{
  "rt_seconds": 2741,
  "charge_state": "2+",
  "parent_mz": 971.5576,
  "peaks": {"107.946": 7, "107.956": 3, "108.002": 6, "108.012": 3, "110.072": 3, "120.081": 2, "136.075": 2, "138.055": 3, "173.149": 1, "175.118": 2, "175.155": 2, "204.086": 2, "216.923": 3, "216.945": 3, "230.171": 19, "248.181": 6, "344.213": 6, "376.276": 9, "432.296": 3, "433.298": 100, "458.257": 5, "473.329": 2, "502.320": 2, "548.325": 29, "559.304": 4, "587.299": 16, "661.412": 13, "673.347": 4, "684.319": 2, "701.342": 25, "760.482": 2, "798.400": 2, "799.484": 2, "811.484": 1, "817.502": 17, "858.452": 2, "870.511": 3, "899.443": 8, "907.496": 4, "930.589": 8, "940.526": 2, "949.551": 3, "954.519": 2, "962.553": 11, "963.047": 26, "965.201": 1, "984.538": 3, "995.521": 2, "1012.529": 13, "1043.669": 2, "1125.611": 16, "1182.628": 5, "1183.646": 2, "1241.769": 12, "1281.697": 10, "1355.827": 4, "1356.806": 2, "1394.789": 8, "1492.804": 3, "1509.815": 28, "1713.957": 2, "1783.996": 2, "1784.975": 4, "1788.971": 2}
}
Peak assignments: 230.171 (tag ion), 344.213 (b1), 376.276 (y1), 433.298 (y2), 458.257 (b2), 548.325 (y3), 559.304 (a3), 587.299 (b3), 661.412 (y4), 673.347 (a4), 684.319 (b4-NH3), 701.342 (b4), 760.482 (y5), 798.400 (b5), 817.502 (y6), 899.443 (b6), 930.589 (y7), 962.553 (precursor-H2O++), 963.047 (precursor-NH3++), 984.538 (a7), 1012.529 (b7), 1043.669 (y8), 1125.611 (b8), 1182.628 (b9), 1241.769 (y10), 1281.697 (b10), 1355.827 (y11), 1394.789 (b11), 1509.815 (b12)
Top candidate: [TMT6plex]-NNENPTLLGVLN[Deamidated]GK[TMT6plex]
Posterior probability: 99%
Formula: C79[13C]8H146N20[15N]2O27
Precursor mass error: +3.6 ppm
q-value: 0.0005
Protein: 1-acyl-sn-glycerol-3-phosphate acyltransferase delta (Agpat4, Q924S1)
Residues: 234-247
Taxon: Rattus norvegicus

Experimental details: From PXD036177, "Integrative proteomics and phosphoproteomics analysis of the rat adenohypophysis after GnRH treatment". Sample origin: Rattus norvegicus. For digestion, trypsin was used. Data were collected with HCD fragmentation on Q Exactive HF.